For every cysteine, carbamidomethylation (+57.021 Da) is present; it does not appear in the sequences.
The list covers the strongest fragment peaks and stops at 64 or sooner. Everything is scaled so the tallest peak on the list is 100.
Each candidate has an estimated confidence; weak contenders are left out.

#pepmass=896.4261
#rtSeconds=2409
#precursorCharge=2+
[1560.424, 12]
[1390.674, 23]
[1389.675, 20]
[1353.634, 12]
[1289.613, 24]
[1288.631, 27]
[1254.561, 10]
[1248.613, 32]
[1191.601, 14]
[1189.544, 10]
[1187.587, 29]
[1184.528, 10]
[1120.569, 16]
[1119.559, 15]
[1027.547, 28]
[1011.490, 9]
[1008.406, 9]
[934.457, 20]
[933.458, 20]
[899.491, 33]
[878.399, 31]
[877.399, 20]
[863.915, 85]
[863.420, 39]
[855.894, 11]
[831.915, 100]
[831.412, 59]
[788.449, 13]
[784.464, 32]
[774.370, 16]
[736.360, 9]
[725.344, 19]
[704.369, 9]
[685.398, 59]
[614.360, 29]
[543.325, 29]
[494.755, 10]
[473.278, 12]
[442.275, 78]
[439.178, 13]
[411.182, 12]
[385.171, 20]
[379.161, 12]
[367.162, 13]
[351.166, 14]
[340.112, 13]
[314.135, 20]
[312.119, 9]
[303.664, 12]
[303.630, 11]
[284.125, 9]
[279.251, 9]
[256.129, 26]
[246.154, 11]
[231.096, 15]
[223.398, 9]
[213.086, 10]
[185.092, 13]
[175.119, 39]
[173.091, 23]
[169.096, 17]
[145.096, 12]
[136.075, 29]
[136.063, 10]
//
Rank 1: TATETTCQDVAATPVAR
Confidence: 99%
Also possible: none found
Formula: C72H122N22O29S | Mass error: -5.1 ppm | Matched intensity: 37% | Backbone bonds with an ion: 13 of 16 | Neutral mass: 1790.838 Da | Termini: one end was not made by the enzyme
Annotation: 175.119 -> y1, 246.154 -> y2, 442.275 -> y4, 543.325 -> y5, 614.360 -> y6, 685.398 -> y7, 784.464 -> y8, 899.491 -> y9, 1027.547 -> y10, 1187.587 -> y11, 1288.631 -> y12, 1389.675 -> y13, 173.091 -> b2, 1008.406 -> b9, 256.129 -> b3-H2O, 385.171 -> b4-H2O, 145.096 -> a2, 1390.674 -> y13 isotope

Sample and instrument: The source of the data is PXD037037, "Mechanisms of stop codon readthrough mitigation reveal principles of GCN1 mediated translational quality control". Organisms in this study: Caenorhabditis elegans and Homo sapiens. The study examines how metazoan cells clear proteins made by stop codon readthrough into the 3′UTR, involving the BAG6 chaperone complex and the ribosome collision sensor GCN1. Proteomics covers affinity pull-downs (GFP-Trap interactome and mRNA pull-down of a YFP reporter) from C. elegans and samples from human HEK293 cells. The digesting enzyme was trypsin. Fragment spectra were generated by HCD and measured on Q Exactive HF.